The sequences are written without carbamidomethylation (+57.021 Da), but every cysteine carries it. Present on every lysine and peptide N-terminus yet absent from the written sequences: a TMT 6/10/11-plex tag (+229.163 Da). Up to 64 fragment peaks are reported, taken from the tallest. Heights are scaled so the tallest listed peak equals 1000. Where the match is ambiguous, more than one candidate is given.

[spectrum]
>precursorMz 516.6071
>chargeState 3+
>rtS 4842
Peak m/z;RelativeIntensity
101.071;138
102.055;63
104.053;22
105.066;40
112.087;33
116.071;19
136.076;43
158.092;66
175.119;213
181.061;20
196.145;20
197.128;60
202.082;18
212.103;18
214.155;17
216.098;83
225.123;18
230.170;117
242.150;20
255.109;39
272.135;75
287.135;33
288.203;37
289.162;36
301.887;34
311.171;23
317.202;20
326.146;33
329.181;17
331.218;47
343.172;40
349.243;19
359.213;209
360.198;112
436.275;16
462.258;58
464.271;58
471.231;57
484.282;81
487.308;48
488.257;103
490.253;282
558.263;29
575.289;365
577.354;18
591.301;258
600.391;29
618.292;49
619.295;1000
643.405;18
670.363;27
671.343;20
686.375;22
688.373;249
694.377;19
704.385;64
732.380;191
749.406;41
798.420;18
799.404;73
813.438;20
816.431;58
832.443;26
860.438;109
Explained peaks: [(619.295, "b3"), (575.289, "y5"), (490.253, "b2"), (591.301, "a3"), (688.373, "y6"), (175.119, "y1"), (359.213, "b1"), (732.380, "b4"), (101.071, "immonium Q"), (230.170, "intact tag"), (360.198, "y3"), (860.438, "b5"), (488.257, "y4"), (216.098, "int(SQ)"), (272.135, "y2-NH3"), (799.404, "y7-NH3"), (158.092, "y1-NH3"), (704.385, "a4"), (102.055, "immonium E"), (462.258, "a2"), (816.431, "y7"), (471.231, "y4-NH3"), (331.218, "a1"), (343.172, "y3-NH3"), (289.162, "y2"), (287.135, "int(SQA)"), (112.087, "immonium R-NH3"), (558.263, "y5-NH3"), (670.363, "y6-H2O"), (832.443, "a5"), (311.171, "int(QLS-H2O)"), (104.053, "immonium M"), (671.343, "y6-NH3"), (242.150, "int(IQ)"), (798.420, "y7-H2O"), (329.181, "int(QLS)"), (214.155, "int(IQ-CO)")]
Matches:
- EMEIQLSQANR (99%)
Chemical formula: C61[13C]4H111N18[15N]O22S; Calculated monoisotopic mass: 1546.7976 Da; Precursor mass error: +1.2 ppm; Bond coverage: 10 of 10; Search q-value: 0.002; Measured neutral mass: 1546.799 Da

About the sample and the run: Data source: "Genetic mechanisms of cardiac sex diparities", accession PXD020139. Derived from Mus musculus. Sample conditions: material: heart; mixed conditions: sexes and strains or genotypes in one TMT set; fraction: 3. Proteolysis: trypsin. Data were collected with HCD fragmentation on Q Exactive HF.